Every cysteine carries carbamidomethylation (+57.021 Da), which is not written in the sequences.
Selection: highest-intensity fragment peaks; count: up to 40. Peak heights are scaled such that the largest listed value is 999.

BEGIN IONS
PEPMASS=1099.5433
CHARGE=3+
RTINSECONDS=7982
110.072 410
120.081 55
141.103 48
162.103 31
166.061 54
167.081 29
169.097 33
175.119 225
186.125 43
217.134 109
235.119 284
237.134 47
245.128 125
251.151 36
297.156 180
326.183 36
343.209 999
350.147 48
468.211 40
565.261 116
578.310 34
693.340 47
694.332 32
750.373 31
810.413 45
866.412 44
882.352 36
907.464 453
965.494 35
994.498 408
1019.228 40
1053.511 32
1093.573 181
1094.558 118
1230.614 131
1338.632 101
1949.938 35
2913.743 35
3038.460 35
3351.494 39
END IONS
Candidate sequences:
- FPVPHN(deam)GSSEATLPAQMSTLHVSPPPSADPAR [high]
Formula: C144H222N40O47S
Calculated monoisotopic mass: 3295.5932 Da
Mass error: +4.5 ppm
Matched intensity: 84%
Bond coverage: 10 of 31
Measured neutral mass: 3295.608 Da
Peak labels: {"110.072": "imm H", "120.081": "imm F", "141.103": "internal-PA-CO", "169.097": "internal-PA", "175.119": "y1", "217.134": "a2", "235.119": "internal-PH", "237.134": "internal-HV", "245.128": "b2", "251.151": "internal-LH", "297.156": "internal-PAQ", "326.183": "b3-H2O", "343.209": "y3", "350.147": "internal-PHN(deam)", "468.211": "internal-PPSAD", "565.261": "internal-PPPSAD", "578.310": "b5", "693.340": "b6", "810.413": "y8", "907.464": "y9", "994.498": "y10", "1093.573": "y11", "1338.632": "b13"}

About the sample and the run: Sample from Homo sapiens. Recorded for this sample: strain: primary human umbilical vein endothelial cells (HUVEC); material: cells; extract: nuclear protein fraction; treatment: untreated control; method: Q Exactive, data-dependent label-free. The proteins were cleaved with trypsin. The experiment used HCD for fragmentation.